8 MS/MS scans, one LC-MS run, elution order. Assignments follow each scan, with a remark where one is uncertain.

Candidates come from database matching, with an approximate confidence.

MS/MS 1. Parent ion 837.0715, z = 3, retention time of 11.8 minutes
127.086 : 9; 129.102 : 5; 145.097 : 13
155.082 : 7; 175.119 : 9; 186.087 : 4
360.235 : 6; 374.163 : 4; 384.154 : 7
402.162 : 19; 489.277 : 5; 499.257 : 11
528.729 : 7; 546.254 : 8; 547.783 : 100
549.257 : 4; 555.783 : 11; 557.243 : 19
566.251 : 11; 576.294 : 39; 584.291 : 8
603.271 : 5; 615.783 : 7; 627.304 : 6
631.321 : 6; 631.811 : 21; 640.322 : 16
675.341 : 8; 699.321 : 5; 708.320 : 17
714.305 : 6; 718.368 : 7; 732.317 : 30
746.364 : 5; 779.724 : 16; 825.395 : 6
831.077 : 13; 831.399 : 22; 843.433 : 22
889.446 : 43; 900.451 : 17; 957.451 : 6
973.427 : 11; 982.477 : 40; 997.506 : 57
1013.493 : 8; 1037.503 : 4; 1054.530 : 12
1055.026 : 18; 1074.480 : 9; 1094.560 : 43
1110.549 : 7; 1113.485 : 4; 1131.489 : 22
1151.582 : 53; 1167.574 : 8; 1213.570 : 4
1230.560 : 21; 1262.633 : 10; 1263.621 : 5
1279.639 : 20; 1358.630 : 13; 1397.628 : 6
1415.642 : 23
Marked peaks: no assignments
ID: not identified

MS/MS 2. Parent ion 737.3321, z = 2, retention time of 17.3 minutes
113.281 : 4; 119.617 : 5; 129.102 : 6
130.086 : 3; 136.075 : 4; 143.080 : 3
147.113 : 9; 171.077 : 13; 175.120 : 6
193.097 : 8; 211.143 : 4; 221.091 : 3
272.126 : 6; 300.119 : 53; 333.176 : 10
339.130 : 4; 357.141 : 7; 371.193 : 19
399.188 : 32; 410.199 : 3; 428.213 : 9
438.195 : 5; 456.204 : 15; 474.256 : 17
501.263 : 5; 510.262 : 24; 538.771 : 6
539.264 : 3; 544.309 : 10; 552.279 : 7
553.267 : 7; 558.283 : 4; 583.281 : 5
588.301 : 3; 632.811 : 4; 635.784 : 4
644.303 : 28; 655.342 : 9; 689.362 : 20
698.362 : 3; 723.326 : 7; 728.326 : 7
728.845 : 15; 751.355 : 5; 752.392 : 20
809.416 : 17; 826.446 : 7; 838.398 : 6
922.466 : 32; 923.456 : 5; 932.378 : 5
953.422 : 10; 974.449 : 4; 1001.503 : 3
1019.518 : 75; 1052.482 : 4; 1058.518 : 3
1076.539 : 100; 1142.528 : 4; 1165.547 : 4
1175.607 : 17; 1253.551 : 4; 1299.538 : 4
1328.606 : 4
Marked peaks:
147.11: y1
333.18: y3
751.36: y7
838.40: y8
953.42: y9
1052.48: y10
1253.55: y13
221.09: b2
129.10: y1-H2O
130.09: y1-NH3
193.10: a2
728.33: p-H2O 2+
136.08: Y immonium
ID: GYGGSVDSGPTYN(+0.98)AK
Match confidence: likely, 80%

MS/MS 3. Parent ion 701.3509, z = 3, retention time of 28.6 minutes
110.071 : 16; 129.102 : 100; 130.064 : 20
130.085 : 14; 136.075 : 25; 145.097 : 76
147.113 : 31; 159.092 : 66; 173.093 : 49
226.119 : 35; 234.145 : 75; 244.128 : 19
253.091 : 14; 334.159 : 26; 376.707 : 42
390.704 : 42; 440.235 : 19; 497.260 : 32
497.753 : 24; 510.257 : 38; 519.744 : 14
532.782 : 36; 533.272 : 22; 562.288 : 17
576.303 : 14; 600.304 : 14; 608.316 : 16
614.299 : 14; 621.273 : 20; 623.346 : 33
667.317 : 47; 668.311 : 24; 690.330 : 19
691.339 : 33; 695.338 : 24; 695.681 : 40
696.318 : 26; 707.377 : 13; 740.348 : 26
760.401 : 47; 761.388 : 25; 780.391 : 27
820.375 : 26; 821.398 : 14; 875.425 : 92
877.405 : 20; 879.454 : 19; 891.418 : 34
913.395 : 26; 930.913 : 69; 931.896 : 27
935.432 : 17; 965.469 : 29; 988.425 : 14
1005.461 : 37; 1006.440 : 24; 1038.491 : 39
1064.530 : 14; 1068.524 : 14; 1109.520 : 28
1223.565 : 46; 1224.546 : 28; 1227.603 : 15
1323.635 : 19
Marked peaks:
147.11: y1
234.15: y2
510.26: y4
623.35: y5
760.40: y6
875.43: y7
1038.49: y8
519.74: y8 2+
1109.52: y9
1223.57: y10
965.47: y16 2+
173.09: b2
667.32: b6
334.16: b6 2+
780.39: b7
390.70: b7 2+
879.45: b8
440.24: b8 2+
497.26: b9 2+
1064.53: b10
532.78: b10 2+
1227.60: b11
614.30: b11 2+
740.35: b13 2+
129.10: y1-H2O
130.09: y1-NH3
145.10: a2
695.34: p-H2O 3+
695.68: p-NH3 3+
244.13: int(KD)
253.09: int(DH)
110.07: H immonium
136.08: Y immonium
ID: TANKDHLVNAYN(+0.98)HLFESK
Match confidence: confident, 98%
Organism: Mus musculus; Order not shown by the fragments: T1-A2, N3-H6, F15-E16

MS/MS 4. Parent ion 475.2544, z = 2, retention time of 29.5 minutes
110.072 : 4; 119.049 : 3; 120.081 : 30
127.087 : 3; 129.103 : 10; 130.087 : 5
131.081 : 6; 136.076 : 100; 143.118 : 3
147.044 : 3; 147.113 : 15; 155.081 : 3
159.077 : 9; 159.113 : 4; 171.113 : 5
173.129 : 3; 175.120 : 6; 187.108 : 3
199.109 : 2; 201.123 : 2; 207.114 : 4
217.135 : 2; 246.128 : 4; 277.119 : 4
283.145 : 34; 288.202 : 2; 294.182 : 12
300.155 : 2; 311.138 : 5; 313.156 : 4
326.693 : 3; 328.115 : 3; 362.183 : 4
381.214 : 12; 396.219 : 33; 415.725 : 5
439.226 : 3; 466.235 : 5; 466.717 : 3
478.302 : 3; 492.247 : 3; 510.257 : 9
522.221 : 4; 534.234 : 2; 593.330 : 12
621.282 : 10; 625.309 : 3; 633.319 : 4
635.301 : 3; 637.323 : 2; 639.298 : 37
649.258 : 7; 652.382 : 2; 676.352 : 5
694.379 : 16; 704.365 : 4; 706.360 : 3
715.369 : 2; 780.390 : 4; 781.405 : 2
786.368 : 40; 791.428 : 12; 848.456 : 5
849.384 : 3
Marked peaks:
147.11: y1
294.18: y2
478.30: y4
593.33: y5
694.38: y6
791.43: y7
396.22: y7 2+
848.46: y8
159.08: b2
129.10: y1-H2O
130.09: y1-NH3
415.73: y8-H2O 2+
131.08: a2
300.16: int(DAI)
120.08: F immonium
ID: TGPTDAIFK
Match confidence: confident, 99%
Organism: Mus musculus; Specificity: one end was not made by the enzyme; Order not shown by the fragments: A6-I7

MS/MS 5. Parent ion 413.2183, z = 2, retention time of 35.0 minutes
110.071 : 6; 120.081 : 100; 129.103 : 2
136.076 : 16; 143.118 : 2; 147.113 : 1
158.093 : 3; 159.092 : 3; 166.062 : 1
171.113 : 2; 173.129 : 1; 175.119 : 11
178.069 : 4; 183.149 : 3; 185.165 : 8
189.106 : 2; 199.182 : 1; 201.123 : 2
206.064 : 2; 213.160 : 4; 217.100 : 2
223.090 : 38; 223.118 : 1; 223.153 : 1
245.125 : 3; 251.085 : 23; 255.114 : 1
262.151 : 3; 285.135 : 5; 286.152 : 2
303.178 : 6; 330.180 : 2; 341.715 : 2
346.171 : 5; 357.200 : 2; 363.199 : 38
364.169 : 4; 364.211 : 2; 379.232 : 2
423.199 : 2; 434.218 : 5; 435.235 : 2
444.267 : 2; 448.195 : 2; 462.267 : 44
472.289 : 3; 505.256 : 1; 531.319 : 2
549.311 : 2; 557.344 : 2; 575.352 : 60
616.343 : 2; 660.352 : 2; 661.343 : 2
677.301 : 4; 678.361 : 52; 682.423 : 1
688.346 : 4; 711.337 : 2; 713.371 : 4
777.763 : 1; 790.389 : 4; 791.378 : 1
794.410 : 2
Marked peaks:
175.12: y1
262.15: y2
363.20: y3
462.27: y4
575.35: y5
678.36: y6
251.09: b2
364.17: b3
158.09: y1-NH3
245.13: y2-NH3
346.17: y3-NH3
557.34: y5-H2O
660.35: y6-H2O
223.09: a2
173.13: int(VT-CO)
185.17: int(LV-CO)
189.11: int(CL-CO)
201.12: int(VT)
213.16: int(LV)
217.10: int(CL)
120.08: F immonium
ID: FCLVTSR
Match confidence: confident, 99%
Organism: Mus musculus; Order not shown by the fragments: none

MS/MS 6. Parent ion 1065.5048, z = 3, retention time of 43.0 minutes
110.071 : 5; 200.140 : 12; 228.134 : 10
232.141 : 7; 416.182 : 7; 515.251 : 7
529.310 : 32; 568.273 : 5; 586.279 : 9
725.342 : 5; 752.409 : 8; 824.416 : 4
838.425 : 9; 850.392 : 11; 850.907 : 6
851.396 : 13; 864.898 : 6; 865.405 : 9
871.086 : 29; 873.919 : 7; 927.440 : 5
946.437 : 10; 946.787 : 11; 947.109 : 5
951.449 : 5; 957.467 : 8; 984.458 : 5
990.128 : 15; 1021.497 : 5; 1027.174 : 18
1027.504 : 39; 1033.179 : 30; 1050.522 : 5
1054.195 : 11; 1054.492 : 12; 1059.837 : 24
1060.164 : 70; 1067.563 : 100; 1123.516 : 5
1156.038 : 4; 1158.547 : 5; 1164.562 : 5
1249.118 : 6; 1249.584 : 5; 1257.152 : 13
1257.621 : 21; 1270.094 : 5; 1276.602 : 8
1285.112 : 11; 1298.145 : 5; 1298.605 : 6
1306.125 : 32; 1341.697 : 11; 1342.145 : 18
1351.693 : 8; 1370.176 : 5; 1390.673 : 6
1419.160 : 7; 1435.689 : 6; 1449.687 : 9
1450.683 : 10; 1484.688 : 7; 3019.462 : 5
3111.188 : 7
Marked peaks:
232.14: y2
529.31: y5
1123.52: y11
1449.69: y15
725.34: y15 2+
228.13: b2
957.47: b20 2+
752.41: y8-H3PO4
1351.69: y15-H3PO4
1249.12: y27-H3PO4 2+
864.90: b18-NH3 2+
200.14: a2
110.07: H immonium
865.41: b18-NH3 2+ isotope
1450.68: y15 isotope
ID: QVMGPSGPGFHGNVVSGHPASAATTPGS(+79.97)PSLGR
Match confidence: probable, 85%
Organism: Mus musculus; Order not shown by the fragments: Q1-V2, M3-H18, P19-A20, S21-A22, A23-S28, P29-L31, G32-R33

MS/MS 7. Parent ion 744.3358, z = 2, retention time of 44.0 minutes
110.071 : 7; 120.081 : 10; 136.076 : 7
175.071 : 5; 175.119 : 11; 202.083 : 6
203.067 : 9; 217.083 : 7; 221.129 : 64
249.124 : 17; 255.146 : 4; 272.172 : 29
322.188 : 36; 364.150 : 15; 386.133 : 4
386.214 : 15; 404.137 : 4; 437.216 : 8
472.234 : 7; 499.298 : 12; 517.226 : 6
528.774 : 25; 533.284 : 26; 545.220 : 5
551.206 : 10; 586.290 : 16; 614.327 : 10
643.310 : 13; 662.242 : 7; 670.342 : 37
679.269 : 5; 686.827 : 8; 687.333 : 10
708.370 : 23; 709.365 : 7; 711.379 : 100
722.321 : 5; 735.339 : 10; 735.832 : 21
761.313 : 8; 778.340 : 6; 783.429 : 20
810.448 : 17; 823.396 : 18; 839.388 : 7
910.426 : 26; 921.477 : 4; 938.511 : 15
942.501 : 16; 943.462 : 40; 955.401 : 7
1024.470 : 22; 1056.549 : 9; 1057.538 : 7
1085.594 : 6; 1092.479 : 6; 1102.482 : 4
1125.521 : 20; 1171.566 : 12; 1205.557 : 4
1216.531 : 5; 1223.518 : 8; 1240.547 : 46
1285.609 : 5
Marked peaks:
175.12: y1
272.17: y2
386.21: y3
533.28: y4
670.34: y5
783.43: y6
943.46: y7
472.23: y7 2+
1056.55: y8
528.77: y8 2+
1171.57: y9
586.29: y9 2+
1285.61: y10
643.31: y10 2+
686.83: y11 2+
203.07: b2
545.22: b5
955.40: b8
255.15: y2-NH3
175.07: a2
517.23: a5
735.34: p-H2O 2+
735.83: p-NH3 2+
110.07: H immonium
120.08: F immonium
687.33: y11 2+ isotope
ID: DSNN(+0.98)LC(+57.02)LHFNPR
Match confidence: probable, 90%
Organism: Mus musculus; Order not shown by the fragments: none

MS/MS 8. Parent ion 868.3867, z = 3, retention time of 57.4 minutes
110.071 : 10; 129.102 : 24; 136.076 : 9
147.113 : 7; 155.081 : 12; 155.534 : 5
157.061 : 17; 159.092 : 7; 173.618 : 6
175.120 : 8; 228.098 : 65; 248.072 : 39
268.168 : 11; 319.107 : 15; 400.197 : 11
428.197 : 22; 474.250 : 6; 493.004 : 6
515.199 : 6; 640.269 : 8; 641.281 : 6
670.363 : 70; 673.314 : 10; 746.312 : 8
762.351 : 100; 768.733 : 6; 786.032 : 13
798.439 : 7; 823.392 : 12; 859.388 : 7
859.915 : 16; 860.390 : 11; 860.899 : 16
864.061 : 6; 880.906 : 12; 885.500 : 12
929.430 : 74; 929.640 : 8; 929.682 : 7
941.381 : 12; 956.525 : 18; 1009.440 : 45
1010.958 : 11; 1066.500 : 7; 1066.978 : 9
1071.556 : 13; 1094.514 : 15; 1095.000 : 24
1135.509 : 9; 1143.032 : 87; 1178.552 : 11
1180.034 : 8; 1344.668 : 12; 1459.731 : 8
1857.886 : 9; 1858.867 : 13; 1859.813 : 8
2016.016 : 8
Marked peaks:
175.12: y1
474.25: y4
670.36: y6
885.50: y8
956.53: y9
1071.56: y10
1344.67: y12
823.39: y14 2+
880.91: y15 2+
1857.89: y16
929.43: y16 2+
1009.44: y17 2+
1094.51: y19 2+
1143.03: y20 2+
762.35: y20 3+
1178.55: y21 2+
786.03: y21 3+
248.07: b2
319.11: b3
155.08: int(PG)
268.17: int(PGL)
428.20: int(PGLC(+57.02))
159.09: W immonium
ID: SC(+57.02)APGLC(+57.02)PDWDSWDASKPVNNAR
Match confidence: confident, 99%
Organism: Mus musculus; Specificity: one end was not made by the enzyme; Order not shown by the fragments: S1-C2, G5-L6, W10-D11, S12-W13, S16-K17, P18-V19, N20-A22

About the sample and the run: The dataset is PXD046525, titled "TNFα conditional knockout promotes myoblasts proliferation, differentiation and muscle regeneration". Taxon: Mus musculus. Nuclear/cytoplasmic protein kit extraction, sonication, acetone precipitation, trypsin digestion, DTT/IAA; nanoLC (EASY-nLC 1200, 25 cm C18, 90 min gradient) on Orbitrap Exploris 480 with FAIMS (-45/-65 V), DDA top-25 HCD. Experimental condition: material: primary myoblasts; genotype: floxed control (Tnf flox); time: 2 days differentiation; extract: nuclear protein fraction. Proteolysis was carried out with trypsin. These are HCD spectra acquired on Orbitrap Exploris 480.